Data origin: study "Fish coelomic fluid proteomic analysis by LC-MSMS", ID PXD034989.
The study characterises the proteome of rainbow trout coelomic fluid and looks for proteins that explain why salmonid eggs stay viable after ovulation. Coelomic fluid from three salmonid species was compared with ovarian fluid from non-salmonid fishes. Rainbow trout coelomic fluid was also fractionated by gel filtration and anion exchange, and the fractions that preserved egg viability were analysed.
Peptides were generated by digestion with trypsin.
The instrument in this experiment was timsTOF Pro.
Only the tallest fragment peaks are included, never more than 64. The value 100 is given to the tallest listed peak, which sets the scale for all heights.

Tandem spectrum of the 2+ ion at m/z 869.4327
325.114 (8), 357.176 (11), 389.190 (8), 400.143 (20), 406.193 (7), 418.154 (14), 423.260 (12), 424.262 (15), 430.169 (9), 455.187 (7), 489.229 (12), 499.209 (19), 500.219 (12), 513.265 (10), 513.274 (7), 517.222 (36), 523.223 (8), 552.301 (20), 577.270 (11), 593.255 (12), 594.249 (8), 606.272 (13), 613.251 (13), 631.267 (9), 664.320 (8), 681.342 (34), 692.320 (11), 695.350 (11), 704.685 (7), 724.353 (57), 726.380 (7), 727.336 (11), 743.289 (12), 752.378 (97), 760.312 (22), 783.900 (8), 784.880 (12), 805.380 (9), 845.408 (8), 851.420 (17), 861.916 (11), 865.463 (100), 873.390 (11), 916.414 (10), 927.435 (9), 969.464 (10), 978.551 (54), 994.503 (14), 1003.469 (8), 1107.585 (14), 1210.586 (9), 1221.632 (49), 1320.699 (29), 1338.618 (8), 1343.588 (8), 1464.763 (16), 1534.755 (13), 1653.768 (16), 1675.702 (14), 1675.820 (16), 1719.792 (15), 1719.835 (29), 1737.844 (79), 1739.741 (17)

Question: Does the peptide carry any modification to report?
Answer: No, none to report.

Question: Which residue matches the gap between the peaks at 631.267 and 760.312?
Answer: The match is glutamate (E): gap 129.045, residue mass 129.043.

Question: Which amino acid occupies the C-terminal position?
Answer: Lysine (K)

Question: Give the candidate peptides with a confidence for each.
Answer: DGTSGVNEIIAEEYLK
Est. probability: 99%

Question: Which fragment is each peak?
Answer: 865.463 = y7, 752.378 = y6, 1737.844 = precursor, 978.551 = y8, 1221.632 = y10, 517.222 = b6, 681.342 = y5, 1320.699 = y11, 760.312 = b8, 400.143 = b5-H2O, 552.301 = y4, 499.209 = b6-H2O, 1464.763 = y13, 1107.585 = y9, 418.154 = b5, 613.251 = b7-H2O, 489.229 = a6, 423.260 = y3, 743.289 = b8-NH3, 873.390 = b9, 357.176 = int(NEI), 969.464 = b10-NH3, 631.267 = b7, 664.320 = y5-NH3, 406.193 = int(EYL)

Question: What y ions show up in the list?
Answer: y3, y4, y5, y6, y7, y8, y9, y10, y11 and y13.